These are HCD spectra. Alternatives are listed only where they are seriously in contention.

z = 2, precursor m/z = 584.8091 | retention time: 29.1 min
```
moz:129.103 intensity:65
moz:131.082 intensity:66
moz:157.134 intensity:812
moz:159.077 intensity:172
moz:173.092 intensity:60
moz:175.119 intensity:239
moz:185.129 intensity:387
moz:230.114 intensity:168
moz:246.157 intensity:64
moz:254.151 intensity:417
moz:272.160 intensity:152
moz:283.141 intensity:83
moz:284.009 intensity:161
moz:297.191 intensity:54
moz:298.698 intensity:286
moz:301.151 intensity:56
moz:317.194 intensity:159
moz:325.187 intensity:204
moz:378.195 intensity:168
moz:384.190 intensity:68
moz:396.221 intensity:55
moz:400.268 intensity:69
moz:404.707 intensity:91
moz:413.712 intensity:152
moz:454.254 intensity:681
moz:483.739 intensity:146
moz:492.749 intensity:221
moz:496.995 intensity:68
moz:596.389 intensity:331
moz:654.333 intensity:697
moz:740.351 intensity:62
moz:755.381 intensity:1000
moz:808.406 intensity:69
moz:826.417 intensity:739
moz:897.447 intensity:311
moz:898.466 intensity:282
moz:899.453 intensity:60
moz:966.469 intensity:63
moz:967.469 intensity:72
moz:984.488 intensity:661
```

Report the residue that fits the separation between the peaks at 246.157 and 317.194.
The distance between the peaks is 71.037, which fits the residue mass of alanine (A), 71.037.

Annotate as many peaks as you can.
755.381: y7, 157.134: a2, 826.417: y8, 654.333: y6, 454.254: y4, 984.488: y10, 254.151: b3-H2O, 185.129: b2, 897.447: y9, 175.119: y1, 492.749: y10 2+, 325.187: b4-H2O, 159.077: internal-SA, 230.114: internal-SAA, 378.195: y7 2+, 317.194: y3, 413.712: y8 2+, 272.160: b3, 483.739: y10-H2O 2+, 404.707: y8-H2O 2+, 967.469: y10-NH3, 808.406: y8-H2O, 131.082: internal-SA-CO, 246.157: y2, 966.469: y10-H2O, 173.092: internal-AT, 396.221: b5-H2O

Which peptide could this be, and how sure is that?
ALSAATAEHAAR (99%)

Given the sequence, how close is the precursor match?
Taking 584.8071 as the calculated m/z, the error equals +3.4 ppm.

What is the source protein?
Ras association domain-containing protein 7 (RASSF7, Q02833), residues 195 to 206.

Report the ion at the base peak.
The signal at m/z 755.381 is annotated y7: the last 7 residues (TAEHAAR), charge 1+.

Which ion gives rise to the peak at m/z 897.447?
The peak at m/z 897.447 belongs to y9, i.e. the last 9 residues (AATAEHAAR), charge 1+.